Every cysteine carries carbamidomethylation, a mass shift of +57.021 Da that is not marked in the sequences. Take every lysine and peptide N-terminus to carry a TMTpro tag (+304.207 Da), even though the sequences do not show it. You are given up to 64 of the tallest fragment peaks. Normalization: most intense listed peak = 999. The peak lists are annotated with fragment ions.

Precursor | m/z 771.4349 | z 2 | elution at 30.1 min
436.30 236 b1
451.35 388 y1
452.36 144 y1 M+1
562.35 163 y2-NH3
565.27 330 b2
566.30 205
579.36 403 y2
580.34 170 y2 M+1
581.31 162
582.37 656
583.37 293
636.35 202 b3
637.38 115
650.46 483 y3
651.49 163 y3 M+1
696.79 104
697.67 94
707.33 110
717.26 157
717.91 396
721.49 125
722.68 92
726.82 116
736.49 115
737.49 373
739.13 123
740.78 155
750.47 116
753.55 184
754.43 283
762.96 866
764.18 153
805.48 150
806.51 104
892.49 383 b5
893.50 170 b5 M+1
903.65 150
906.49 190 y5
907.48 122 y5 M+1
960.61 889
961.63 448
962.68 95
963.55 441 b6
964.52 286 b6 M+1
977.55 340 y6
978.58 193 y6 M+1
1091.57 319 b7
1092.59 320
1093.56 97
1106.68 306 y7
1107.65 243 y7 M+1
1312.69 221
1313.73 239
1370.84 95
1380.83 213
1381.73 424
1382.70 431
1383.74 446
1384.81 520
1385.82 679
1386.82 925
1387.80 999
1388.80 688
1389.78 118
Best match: MEAQQAQK
Conf.: 0.99
Mods: only the fixed ones
Calculated monoisotopic mass: 1540.8529 Da
Precursor error: +1.5 ppm
Explained intensity: 30%
Bonds covered: 6 of 7
Protein: A-kinase anchor protein 12 (AKAP12, Q02952)
Location: 860-867

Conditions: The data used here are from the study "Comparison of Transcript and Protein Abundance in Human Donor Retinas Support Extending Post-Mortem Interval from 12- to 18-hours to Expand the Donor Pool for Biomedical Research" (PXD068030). Sample from Homo sapiens. Experimental condition: material: retina (macular punch inferior to fovea); mixed in multiplex: post-mortem interval 12 h and 18 h, 7 donors; fraction: high pH fraction 25% acetonitrile. The digesting enzyme was trypsin. The spectra come from Orbitrap Eclipse, and fragmentation was by CID. MS2 resolution: low (0.5 m/z tolerance).